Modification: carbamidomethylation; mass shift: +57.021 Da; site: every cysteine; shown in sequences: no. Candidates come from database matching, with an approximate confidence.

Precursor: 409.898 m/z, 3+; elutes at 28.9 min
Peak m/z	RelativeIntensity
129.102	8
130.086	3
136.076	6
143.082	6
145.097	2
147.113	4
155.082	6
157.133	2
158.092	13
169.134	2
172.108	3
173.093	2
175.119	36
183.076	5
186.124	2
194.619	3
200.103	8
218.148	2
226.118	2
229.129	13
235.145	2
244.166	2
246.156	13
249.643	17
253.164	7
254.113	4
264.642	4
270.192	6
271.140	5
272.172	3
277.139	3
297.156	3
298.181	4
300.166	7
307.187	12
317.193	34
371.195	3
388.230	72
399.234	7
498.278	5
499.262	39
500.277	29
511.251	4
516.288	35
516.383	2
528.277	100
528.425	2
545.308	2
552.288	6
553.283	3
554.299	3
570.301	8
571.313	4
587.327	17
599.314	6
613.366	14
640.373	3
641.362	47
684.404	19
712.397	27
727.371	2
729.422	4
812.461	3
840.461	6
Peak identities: 175.119 [y1 +R]; 246.156 [y2 +A]; 317.193 [y3 +A]; 388.230 [y4 +A]; 194.619 [y4 2+]; 516.288 [y5 +Q]; 587.327 [y6 +A]; 270.192 [b2 +LR]; 399.234 [b3 +E]; 528.277 [b4 +E]; 264.642 [b4 2+]; 641.362 [b5 +I]; 712.397 [b6 +A]; 840.461 [b7 +Q]; 158.092 [y1-NH3]; 229.129 [y2-NH3]; 300.166 [y3-NH3]; 499.262 [y5-NH3]; 570.301 [y6-NH3]; 253.164 [b2-NH3]; 511.251 [b4-NH3]; 613.366 [a5]; 684.404 [a6]; 812.461 [a7]; 143.082 [internal AA]; 172.108 [internal AQ-CO]; 200.103 [internal AQ]; 271.140 [internal AQA]
Best match: LREEIAQAAAR
Assignment confidence: 99%
PTMs: none
Molecular formula: C51H90N18O17
Share of listed intensity explained: 76%
Cleavages seen: 9 of 10
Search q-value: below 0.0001
Species: Cupriavidus metallidurans
Measured neutral mass: 1226.672 Da
Residues the ladder does not order: L1-R2

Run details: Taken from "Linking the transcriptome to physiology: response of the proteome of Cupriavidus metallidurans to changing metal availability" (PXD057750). The sample originates from Cupriavidus metallidurans CH34. Sample conditions: medium: Tris-buffered mineral salt medium with sodium gluconate. Proteolysis was carried out with trypsin. These are HCD spectra acquired on Orbitrap Exploris 480.